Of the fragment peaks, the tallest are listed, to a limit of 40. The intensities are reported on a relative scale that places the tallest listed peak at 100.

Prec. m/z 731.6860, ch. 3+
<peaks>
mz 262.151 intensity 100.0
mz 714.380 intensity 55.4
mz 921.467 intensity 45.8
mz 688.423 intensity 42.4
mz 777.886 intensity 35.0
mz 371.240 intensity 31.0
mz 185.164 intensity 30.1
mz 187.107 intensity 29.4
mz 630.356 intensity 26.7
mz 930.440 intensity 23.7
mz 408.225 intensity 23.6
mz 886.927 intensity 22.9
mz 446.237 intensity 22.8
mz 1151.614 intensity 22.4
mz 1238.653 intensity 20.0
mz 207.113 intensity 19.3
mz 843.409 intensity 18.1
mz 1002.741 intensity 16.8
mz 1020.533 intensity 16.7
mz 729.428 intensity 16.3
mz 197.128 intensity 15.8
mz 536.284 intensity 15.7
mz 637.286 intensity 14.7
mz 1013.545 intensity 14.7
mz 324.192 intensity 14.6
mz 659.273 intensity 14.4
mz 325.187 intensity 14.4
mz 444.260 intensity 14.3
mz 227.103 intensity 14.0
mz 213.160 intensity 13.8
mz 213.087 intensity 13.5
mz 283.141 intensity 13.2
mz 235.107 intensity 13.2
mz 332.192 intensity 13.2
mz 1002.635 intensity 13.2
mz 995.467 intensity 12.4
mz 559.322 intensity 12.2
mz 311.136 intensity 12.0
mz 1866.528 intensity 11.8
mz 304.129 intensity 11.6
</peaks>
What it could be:
  SVFSSMGMQSGDHLVAINGQK: 99%
Modified residues: none; Elemental formula: C92H149N27O31S2; Share of listed intensity explained: 31%; Bond coverage: 12 of 20; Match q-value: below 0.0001; Taxon: Chlorobaculum tepidum; Measured neutral mass: 2192.036 Da
Matched peaks: 187.11 = b2+ | 332.19 = y3+ | 446.24 = y4+ | 559.32 = y5+ | 630.36 = y6+ | 729.43 = y7+ | 777.89 = y15++ | 843.41 = y16++ | 886.93 = y17++ | 930.44 = y18++ | 995.47 = y19-NH3++ | 1151.61 = y11+ | 1238.65 = y12+

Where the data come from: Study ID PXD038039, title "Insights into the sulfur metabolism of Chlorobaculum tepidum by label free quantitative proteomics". The sample analysed here came from Chlorobaculum tepidum TLS. Sample details: material: whole cell lysate; time: 40 hours post incubation. The digesting enzyme was trypsin. Fragmentation used: HCD.